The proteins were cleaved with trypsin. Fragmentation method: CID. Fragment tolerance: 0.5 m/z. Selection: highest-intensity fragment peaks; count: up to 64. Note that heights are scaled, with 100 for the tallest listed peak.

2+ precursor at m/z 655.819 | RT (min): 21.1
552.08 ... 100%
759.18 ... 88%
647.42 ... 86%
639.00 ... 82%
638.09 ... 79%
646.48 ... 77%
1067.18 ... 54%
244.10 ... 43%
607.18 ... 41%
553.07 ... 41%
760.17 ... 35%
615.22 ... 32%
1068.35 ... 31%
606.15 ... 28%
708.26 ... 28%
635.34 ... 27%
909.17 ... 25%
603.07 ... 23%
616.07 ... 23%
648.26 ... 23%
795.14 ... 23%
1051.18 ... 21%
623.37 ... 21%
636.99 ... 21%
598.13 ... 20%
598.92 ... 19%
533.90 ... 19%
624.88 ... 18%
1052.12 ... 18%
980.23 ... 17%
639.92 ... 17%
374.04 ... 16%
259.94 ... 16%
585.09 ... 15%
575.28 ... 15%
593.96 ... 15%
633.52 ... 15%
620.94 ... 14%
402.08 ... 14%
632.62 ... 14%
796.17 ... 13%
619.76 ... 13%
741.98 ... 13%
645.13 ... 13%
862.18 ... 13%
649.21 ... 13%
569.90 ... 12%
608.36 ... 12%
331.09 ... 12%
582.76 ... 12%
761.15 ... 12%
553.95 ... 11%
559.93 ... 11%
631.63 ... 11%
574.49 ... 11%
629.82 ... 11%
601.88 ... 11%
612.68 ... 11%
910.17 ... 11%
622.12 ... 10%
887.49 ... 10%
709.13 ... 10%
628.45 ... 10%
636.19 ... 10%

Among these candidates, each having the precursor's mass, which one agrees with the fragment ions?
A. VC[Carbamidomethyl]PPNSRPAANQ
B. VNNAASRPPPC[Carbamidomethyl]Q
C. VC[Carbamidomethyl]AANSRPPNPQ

The peptide is VC[Carbamidomethyl]AANSRPPNPQ (C). Totals of matched b and y ions: 4 for A, 3 for B and 16 for C.

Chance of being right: 99%
Labelled peaks:
244.10,y2+
259.94,b2+
331.09,b3+
374.04,a4+
402.08,b4+
552.08,y5+
553.07,y5+ 13C
585.09,b6-H2O+
603.07,b6+
606.15,y11++
646.48,prec-H2O++
708.26,y6+
709.13,y6+ 13C
759.18,b7+
760.17,b7+ 13C
795.14,y7+
796.17,y7+ 13C
909.17,y8+
910.17,y8+ 13C
980.23,y9+
1051.18,y10+
1052.12,y10+ 13C
1067.18,b10+
1068.35,b10+ 13C